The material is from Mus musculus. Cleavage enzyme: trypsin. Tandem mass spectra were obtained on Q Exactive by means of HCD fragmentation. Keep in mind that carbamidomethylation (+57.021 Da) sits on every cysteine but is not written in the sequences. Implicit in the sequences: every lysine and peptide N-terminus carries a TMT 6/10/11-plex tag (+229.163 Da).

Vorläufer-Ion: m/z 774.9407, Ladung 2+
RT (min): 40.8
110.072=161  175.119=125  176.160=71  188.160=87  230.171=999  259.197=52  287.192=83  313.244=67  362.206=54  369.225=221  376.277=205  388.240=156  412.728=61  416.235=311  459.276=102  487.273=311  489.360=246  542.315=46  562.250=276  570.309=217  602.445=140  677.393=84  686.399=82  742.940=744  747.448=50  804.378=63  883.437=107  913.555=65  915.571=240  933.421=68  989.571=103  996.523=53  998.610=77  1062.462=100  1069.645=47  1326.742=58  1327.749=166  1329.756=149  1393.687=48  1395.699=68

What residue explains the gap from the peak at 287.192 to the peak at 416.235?
Gap: 129.043 | Match: glutamate (E) | Residue mass: 129.043

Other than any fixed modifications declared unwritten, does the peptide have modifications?
Yes. Present: oxidation on M4.

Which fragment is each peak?
| m/z | ion |
|---|---|
| 230.171 | cleaved tag |
| 742.940 | precursor-64^2+ |
| 416.235 | b2 |
| 487.273 | b3 |
| 489.360 | y2 |
| 915.571 | y6 |
| 570.309 | b4-64 |
| 388.240 | a2 |
| 602.445 | y3 |
| 883.437 | b7-64 |
| 459.276 | a3 |
| 287.192 | b1 |
| 998.610 | y7-64 |
| 996.523 | b8-64 |
| 259.197 | a1 |
| 1069.645 | y8-64 |

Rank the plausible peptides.
GEAM(+15.99)PSELKL [99%]